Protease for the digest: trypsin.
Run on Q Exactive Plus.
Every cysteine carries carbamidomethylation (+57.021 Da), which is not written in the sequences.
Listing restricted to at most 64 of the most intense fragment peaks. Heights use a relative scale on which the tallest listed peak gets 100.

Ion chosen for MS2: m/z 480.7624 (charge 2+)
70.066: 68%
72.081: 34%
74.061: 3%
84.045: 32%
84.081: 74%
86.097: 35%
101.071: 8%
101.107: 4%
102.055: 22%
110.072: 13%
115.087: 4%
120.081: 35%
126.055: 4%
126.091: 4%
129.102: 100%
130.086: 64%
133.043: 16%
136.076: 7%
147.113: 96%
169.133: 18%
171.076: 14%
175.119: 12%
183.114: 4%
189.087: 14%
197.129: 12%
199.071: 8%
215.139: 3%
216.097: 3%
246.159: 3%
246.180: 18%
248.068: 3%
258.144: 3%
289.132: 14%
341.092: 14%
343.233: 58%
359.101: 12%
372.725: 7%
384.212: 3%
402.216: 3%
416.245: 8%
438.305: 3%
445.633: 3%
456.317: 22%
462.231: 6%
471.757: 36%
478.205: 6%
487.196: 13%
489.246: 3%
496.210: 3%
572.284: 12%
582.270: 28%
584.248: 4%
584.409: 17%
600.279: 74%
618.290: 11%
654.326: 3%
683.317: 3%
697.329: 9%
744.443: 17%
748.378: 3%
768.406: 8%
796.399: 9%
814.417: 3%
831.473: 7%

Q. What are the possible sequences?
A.
- ESCKLPVK (99%)

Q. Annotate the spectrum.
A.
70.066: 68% [immonium P]
72.081: 34% [immonium V]
74.061: 3% [n/a]
84.045: 32% [immonium E-H2O]
84.081: 74% [immonium K-NH3]
86.097: 35% [immonium L/I]
101.071: 8% [n/a]
101.107: 4% [immonium K]
102.055: 22% [a_1]
110.072: 13% [n/a]
115.087: 4% [n/a]
120.081: 35% [n/a]
126.055: 4% [n/a]
126.091: 4% [n/a]
129.102: 100% [y_1-H2O]
130.086: 64% [y_1-NH3]
133.043: 16% [immonium C(cam)]
136.076: 7% [n/a]
147.113: 96% [y_1]
169.133: 18% [int. PV-CO]
171.076: 14% [n/a]
175.119: 12% [n/a]
183.114: 4% [n/a]
189.087: 14% [a_2]
197.129: 12% [int. PV]
199.071: 8% [b_2-H2O]
215.139: 3% [n/a]
216.097: 3% [n/a]
246.159: 3% [n/a]
246.180: 18% [y_2]
248.068: 3% [int. SC]
258.144: 3% [n/a]
289.132: 14% [int. CK]
341.092: 14% [n/a]
343.233: 58% [y_3]
359.101: 12% [b_3-H2O]
372.725: 7% [y_6^2+]
384.212: 3% [n/a]
402.216: 3% [int. CKL]
416.245: 8% [y_7^2+]
438.305: 3% [y_4-H2O]
445.633: 3% [n/a]
456.317: 22% [y_4]
462.231: 6% [n/a]
471.757: 36% [p-H2O^2+]
478.205: 6% [n/a]
487.196: 13% [b_4-H2O]
489.246: 3% [int. SCKL]
496.210: 3% [n/a]
572.284: 12% [n/a]
582.270: 28% [n/a]
584.248: 4% [n/a]
584.409: 17% [y_5]
600.279: 74% [b_5-H2O]
618.290: 11% [b_5]
654.326: 3% [n/a]
683.317: 3% [n/a]
697.329: 9% [b_6-H2O]
744.443: 17% [y_6]
748.378: 3% [n/a]
768.406: 8% [n/a]
796.399: 9% [b_7-H2O]
814.417: 3% [b_7]
831.473: 7% [y_7]